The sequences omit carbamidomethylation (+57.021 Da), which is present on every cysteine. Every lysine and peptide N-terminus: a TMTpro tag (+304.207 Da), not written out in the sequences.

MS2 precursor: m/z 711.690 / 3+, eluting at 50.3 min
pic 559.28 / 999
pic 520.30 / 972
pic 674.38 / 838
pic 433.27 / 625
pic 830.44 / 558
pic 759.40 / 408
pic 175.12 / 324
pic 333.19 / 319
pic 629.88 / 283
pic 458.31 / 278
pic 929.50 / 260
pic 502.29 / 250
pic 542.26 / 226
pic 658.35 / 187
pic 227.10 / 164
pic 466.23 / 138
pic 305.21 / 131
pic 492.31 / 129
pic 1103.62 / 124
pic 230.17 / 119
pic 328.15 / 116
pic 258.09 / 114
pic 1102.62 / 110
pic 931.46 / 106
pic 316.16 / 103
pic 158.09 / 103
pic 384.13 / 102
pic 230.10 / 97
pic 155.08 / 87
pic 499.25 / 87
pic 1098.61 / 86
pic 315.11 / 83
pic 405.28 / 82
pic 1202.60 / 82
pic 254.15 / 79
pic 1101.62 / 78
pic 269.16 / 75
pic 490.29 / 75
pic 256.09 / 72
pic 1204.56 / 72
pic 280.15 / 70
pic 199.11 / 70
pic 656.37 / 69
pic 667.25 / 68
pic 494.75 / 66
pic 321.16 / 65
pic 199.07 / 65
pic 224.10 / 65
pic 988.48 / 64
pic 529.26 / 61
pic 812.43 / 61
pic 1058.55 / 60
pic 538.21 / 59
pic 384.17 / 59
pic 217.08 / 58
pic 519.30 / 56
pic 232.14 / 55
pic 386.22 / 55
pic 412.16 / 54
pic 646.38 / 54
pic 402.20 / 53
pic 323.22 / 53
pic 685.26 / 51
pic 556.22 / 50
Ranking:
1. QSPGPCGSEVATVPETGR | almost certain
Modifications: only the fixed ones | Explained intensity: 77% | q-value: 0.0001 | Order not fixed by the main ion series: P3-G4, P5-C6, P14-E15
Peak assignments: y1 175.12, y2 232.14, y3 333.19, y5 559.28, y5 2+ 280.15, y6 658.35, y7 759.40, y8 830.44, y9 929.50, y10 1058.55, y12 1202.60, b1 433.27, b2 520.30, b4 674.38, b6 931.46, b7 988.48, b9 1204.56, y1-NH3 158.09, y3-NH3 316.16, y5-NH3 542.26, y8-H2O 812.43, b2-H2O 502.29, b4-H2O 656.37, a1 405.28, a2 492.31, a4 646.38, int. PG 155.08, int. SE-H2O 199.07, int. PE-CO 199.11, int. SE 217.08, int. PE 227.10, int. PC-CO 230.10, int. PC 258.09, int. GPC 315.11, int. PET 328.15, int. PGPC 412.16, int. PGPCGS 556.22, intact tag 305.21

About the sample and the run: Sampled organism(s): Rattus norvegicus. Sample conditions: strain: Wistar (RjHan:WI), male; material: liver; fraction: 2. Proteolysis: trypsin. Mass spectrometer Q Exactive HF, fragmentation HCD.